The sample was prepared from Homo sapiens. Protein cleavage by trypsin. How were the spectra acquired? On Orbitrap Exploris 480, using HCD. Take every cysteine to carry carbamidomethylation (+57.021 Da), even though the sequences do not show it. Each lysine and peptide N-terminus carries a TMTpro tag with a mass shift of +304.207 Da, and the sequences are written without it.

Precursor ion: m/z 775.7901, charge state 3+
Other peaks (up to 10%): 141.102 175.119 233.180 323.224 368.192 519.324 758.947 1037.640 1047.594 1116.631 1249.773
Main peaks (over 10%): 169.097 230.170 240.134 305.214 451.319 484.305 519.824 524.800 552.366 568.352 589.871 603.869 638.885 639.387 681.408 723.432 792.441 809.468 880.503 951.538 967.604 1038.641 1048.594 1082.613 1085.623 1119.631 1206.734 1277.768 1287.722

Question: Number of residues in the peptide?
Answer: Residues: 14.

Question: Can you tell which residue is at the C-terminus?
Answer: Lysine (K).

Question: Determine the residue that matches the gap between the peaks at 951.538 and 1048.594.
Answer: Spacing 97.056 -> proline (P), residue mass 97.053.

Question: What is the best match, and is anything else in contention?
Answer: KTEAPAAPAAQETK (99%)

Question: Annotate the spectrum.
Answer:
141.102: internal-AP-CO
169.097: internal-AP
240.134: internal-APA
305.214: whole tag
368.192: internal-PAAQ
451.319: y1
484.305: b3++
519.824: b4++
524.800: y7++
552.366: y2
568.352: b5++
603.869: b6++
639.387: b7++
681.408: y3
723.432: b9++
758.947: b10++
792.441: y4-NH3
809.468: y4
880.503: y5
951.538: y6
967.604: b3
1038.641: b4
1048.594: y7
1119.631: y8
1206.734: b6
1249.773: a7
1277.768: b7
1287.722: y10

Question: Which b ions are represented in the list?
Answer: b3, b4, b5, b6, b7, b9 and b10.

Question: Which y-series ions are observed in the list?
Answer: y1, y2, y3, y4, y5, y6, y7, y8 and y10.